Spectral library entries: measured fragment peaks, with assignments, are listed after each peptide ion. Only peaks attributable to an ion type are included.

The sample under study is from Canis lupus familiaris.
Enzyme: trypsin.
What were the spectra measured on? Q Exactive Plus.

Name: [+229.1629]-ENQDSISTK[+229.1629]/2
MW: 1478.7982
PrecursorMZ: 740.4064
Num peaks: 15
230.170 999 intact tag
331.217 178 a1
359.212 190 b1
376.277 326 y1
473.254 133 b2
477.325 98 y2
564.358 300 y3
677.439 71 y4
716.339 452 b4
731.399 147 parent-H2O²⁺
731.897 278 parent-NH3²⁺
764.473 239 y5
803.368 179 b5
916.456 166 b6
1121.597 69 y8
Estimated probability: 0.99

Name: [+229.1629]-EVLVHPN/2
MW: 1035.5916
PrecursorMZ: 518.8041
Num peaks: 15
102.055 17 imm E
110.072 316 imm H
133.061 46 y1
213.087 60 y2-NH3
230.114 244 y2
230.170 560 intact tag
235.119 15 internal HP
331.218 415 a1
359.213 999 b1
430.286 41 a2
458.281 127 b2
543.374 24 a3
571.365 220 b3
642.437 28 a4
670.433 147 b4
Estimated probability: 0.95

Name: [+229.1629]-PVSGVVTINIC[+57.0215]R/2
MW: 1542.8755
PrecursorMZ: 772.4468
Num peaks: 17
112.087 66 imm R-NH3
133.043 65 imm C(cam)
158.093 63 y1-NH3
175.119 307 y1
230.170 999 intact tag
318.123 93 y2-NH3
398.294 96 a2
426.298 67 b2
513.327 58 b3
641.423 202 a5
669.412 122 b5
768.485 73 b6
851.523 49 b7-H2O
869.529 76 b7
1031.571 44 y9
1118.589 115 y10
1217.668 46 y11
Estimated probability: 0.99

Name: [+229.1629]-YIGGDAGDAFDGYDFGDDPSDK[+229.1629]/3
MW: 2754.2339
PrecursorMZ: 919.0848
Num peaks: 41
120.081 929 imm F
136.076 565 imm Y
173.056 59 internal GD
185.092 44 internal PS
193.097 88 internal GY-CO
205.096 40 internal FG
221.093 46 internal GY
230.170 587 intact tag
235.107 181 internal FD-CO
244.092 110 internal GDA
263.102 123 internal FD
279.098 55 internal YD
320.124 120 internal FDG
336.119 81 internal DGY
338.197 154 y4²⁺
365.240 66 a1
376.276 567 y1
393.233 246 b1
435.151 62 internal DFGD
451.143 58 internal DGYD
478.321 36 a2
491.305 117 y2
506.317 213 b2
563.340 88 b3
578.334 173 y3
620.362 74 b4
657.376 37 y4-H2O
675.387 999 y4
735.386 479 b5
790.413 157 y5
806.426 124 b6
863.447 99 b7
905.445 62 y6
962.462 221 y7
978.474 496 b8
1049.511 316 b9
1109.532 91 y8
1196.579 77 b10
1224.562 75 y9
1311.607 106 b11
1368.618 61 b12
Estimated probability: 0.99